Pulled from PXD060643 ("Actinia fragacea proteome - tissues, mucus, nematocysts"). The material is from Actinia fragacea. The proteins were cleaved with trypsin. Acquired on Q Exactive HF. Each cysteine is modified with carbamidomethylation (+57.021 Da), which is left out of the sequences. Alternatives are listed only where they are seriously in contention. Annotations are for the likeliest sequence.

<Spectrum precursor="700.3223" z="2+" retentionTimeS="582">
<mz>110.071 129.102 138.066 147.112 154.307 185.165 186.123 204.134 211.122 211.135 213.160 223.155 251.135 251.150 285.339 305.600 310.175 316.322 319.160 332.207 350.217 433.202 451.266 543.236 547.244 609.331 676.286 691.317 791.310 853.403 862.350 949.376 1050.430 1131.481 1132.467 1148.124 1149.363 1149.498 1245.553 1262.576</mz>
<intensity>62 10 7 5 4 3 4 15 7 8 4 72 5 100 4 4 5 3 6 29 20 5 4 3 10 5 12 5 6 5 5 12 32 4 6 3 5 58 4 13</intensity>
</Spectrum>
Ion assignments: y1 +K 147.112, y2 +G 204.134, y3 +D 319.160, y4 +N 433.202, y5 +N 547.244, y6 +E 676.286, y7 +D 791.310, y8 +A 862.350, y9 +S 949.376, y10 +T 1050.430, y11 +V 1149.498, y12 +L 1262.576, b2 +HL 251.150, b3 +V 350.217, b4 +T 451.266, b6 +SA 609.331, b8 +DE 853.403, y1-H2O 129.102, y2-H2O 186.123, y11-H2O 1131.481, y11-NH3 1132.467, y12-NH3 1245.553, b3-H2O 332.207, a2 223.155, precursor-H2O²⁺ 691.317, int. LV-CO 185.165, int. LV 213.160, H immonium 110.071
Leading candidate: HLVTSADENNDGK
Certainty: 90%
Could also be: none in contention
Chemical formula: C56H90N18O24
Theoretical neutral mass: 1398.6375 Da
Bonds covered: 12 of 12
Residues the ladder does not order: none